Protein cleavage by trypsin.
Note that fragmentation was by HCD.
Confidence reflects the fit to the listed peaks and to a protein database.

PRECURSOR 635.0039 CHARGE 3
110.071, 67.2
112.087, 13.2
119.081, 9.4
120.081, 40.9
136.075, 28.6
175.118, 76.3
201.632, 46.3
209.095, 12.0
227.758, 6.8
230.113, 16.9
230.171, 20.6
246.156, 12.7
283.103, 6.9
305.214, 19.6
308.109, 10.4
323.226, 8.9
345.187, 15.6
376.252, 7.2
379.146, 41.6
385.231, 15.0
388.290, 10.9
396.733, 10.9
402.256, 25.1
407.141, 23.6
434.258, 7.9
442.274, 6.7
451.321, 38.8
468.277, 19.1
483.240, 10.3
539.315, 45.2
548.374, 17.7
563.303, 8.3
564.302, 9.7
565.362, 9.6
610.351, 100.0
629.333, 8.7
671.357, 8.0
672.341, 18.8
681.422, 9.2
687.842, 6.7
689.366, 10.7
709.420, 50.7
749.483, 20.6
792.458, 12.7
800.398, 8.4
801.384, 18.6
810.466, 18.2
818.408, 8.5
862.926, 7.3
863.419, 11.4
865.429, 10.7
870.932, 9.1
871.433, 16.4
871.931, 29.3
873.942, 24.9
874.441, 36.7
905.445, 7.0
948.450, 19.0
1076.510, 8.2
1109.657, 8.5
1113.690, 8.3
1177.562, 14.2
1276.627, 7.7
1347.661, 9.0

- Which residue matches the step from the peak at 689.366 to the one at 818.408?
  The step is 129.042; glutamate (E) has residue mass 129.043 and matches it.

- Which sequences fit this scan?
  * [TMTpro]-YAAVTQFEATDARR: 0.99

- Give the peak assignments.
  112.087 (imm R-NH3); 120.081 (imm F); 136.075 (imm Y); 175.118 (y1); 201.632 (y3^2); 230.113 (int TQ); 305.214 (intact tag); 345.187 (y6^2); 385.231 (y3-NH3); 402.256 (y3); 468.277 (b1); 483.240 (y8^2); 539.315 (b2); 610.351 (b3); 629.333 (precursor-NH3^3); 671.357 (y6-H2O); 672.341 (y6-NH3); 681.422 (a4); 689.366 (y6); 709.420 (b4); 792.458 (b5-H2O); 800.398 (y7-H2O); 801.384 (y7-NH3); 810.466 (b5); 818.408 (y7); 948.450 (y8-NH3); 1076.510 (y9-NH3); 1177.562 (y10-NH3); 1276.627 (y11-NH3); 1347.661 (y12-NH3)